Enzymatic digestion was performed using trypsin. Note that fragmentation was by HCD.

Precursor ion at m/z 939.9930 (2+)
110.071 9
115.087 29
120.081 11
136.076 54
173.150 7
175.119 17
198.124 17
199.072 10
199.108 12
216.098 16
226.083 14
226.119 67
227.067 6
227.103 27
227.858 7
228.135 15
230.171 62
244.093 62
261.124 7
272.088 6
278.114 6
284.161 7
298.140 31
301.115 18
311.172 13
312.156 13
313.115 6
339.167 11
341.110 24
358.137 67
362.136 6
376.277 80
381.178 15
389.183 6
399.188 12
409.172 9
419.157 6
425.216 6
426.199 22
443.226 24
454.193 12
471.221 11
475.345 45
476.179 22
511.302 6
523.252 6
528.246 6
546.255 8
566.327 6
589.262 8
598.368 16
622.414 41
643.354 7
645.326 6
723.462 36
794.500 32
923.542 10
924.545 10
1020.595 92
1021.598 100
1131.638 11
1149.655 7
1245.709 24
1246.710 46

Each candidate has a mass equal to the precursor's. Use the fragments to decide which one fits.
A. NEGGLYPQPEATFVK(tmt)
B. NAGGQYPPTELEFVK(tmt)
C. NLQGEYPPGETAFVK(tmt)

The peptide is NEGGLYPQPEATFVK(tmt) (A). Looking at matched b and y ions, we get 12 for A, 3 for B and 6 for C.

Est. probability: 99%
Peak assignments: 376.277: y1 | 475.345: y2 | 622.414: y3 | 723.462: y4 | 794.500: y5 | 923.542: y6 | 1020.595: y7 | 1245.709: y9 | 244.093: b2 | 301.115: b3 | 358.137: b4 | 471.221: b5 | 1131.638: y8-17 | 226.083: b2-18 | 227.067: b2-17 | 341.110: b4-17 | 454.193: b5-17 | 216.098: a2 | 443.226: a5 | 198.124: int PQ-28 | 199.108: int PE-28 | 226.119: int PQ | 227.103: int PE | 228.135: int GGL | 261.124: int YP | 298.140: int PEA | 389.183: int YPQ | 399.188: int PEAT | 426.199: int QPEA | 523.252: int PQPEA | 546.255: int PEATF | 645.326: int PEATFV | 120.081: F immonium | 136.076: Y immonium | 230.171: intact tag | 924.545: y6 iso1 | 1021.598: y7 iso1